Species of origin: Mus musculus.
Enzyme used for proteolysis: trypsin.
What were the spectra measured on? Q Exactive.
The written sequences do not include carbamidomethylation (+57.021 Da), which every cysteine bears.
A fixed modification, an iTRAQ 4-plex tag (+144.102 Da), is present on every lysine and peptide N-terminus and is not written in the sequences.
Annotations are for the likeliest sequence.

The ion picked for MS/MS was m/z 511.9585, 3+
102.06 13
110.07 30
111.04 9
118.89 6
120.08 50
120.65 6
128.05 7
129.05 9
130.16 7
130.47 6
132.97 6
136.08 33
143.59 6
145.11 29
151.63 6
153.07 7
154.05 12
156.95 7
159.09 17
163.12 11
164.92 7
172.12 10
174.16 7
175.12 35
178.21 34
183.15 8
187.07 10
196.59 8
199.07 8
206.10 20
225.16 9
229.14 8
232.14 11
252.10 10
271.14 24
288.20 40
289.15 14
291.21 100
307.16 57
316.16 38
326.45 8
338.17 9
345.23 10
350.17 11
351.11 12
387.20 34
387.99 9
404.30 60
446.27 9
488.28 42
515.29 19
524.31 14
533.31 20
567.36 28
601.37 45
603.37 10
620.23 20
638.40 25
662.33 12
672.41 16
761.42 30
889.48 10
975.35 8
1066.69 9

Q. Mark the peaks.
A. 102.06 immonium E, 145.11 cleaved tag, 175.12 y1+, 232.14 b1+, 288.20 y2+, 345.23 b2+, 446.27 b3+, 488.28 y4+, 515.29 b4-H2O+, 533.31 b4+, 601.37 y5+, 672.41 y6+, 761.42 b6+

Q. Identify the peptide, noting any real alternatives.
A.
1) SLTSLDTALAELR (confidence 99%)

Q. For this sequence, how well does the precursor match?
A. Compared with the calculated m/z (511.9583), the error amounts to +0.3 ppm.